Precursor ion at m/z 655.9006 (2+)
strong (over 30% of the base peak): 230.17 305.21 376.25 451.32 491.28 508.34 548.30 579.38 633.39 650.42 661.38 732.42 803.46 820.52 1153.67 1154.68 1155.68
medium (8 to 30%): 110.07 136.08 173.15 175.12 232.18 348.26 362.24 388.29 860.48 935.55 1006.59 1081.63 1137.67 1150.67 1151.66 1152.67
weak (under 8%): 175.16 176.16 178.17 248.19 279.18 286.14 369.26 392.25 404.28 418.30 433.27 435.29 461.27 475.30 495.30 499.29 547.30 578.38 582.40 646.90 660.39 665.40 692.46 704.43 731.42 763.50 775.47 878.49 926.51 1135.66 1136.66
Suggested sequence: [TMTpro]-ADGLAAGK[TMTpro]
Assignment confidence: 0.99
Modifications: a TMTpro tag on the N-terminus and a TMTpro tag on K8
Chemical formula: C45[13C]14H101N11[15N]4O17
Cleavages seen: 7 of 7
Order not shown by the fragments: none
Identified fragments: 286.14 [internal-DGL] | 305.21 [cleaved tag] | 348.26 [a1+] | 376.25 [b1+] | 451.32 [y1+] | 491.28 [b2+] | 508.34 [y2+] | 548.30 [b3+] | 579.38 [y3+] | 633.39 [y4-NH3+] | 646.90 [p-H2O++] | 650.42 [y4+] | 661.38 [b4+] | 704.43 [a5+] | 732.42 [b5+] | 763.50 [y5+] | 775.47 [a6+] | 803.46 [b6+] | 820.52 [y6+] | 860.48 [b7+] | 935.55 [y7+]

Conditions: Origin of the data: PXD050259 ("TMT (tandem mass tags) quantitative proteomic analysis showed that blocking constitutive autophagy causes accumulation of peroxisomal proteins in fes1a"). The specimen is from Arabidopsis thaliana. Sample conditions: material: seedlings; medium: MS solid medium. Enzymatic digestion was performed using trypsin. Acquired on Q Exactive HF with HCD.